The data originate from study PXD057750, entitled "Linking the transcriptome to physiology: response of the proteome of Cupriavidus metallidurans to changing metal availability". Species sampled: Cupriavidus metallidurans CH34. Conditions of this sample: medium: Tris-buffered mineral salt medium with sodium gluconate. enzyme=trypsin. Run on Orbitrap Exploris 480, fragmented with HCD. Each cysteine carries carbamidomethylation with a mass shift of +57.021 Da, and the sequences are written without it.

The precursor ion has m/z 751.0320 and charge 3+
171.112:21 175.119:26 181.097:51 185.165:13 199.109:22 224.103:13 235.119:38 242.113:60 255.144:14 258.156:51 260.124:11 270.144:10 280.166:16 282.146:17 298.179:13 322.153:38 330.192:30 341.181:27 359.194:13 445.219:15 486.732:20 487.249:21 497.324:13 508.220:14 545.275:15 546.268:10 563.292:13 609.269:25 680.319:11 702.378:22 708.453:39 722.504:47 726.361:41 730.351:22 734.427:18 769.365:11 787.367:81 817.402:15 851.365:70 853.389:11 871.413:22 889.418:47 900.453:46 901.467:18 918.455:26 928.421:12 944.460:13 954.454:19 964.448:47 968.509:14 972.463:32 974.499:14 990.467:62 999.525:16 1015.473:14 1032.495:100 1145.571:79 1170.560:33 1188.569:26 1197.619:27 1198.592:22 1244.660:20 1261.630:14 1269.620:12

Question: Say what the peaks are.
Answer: 175.119 [y1 +R] | 322.153 [y2 +M[Oxidation]] | 508.220 [y4 +AD] | 609.269 [y5 +T] | 851.365 [y8 +GNA] | 964.448 [y9 +I] | 1261.630 [y12 +PTV] | 235.119 [b2 +HP] | 563.292 [b6] | 282.146 [b6++] | 726.361 [b7 +Y] | 889.418 [b8 +Y] | 445.219 [b8++] | 990.467 [b9 +T] | 1188.569 [b11 +PT] | 258.156 [y2-CH4SO] | 730.351 [y7-CH4SO] | 787.367 [y8-CH4SO] | 900.453 [y9-CH4SO] | 999.525 [y10-CH4SO] | 1197.619 [y12-CH4SO] | 330.192 [b3-H2O] | 545.275 [b6-H2O] | 871.413 [b8-H2O] | 972.463 [b9-H2O] | 486.732 [b9-H2O++] | 1170.560 [b11-H2O] | 1269.620 [b12-H2O]

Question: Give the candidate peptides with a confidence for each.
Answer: HPLGGTYYTPTVIGNATADM[Oxidation]R
Confidence: 99%

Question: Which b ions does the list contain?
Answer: b2, b6, b7, b8, b9 and b11.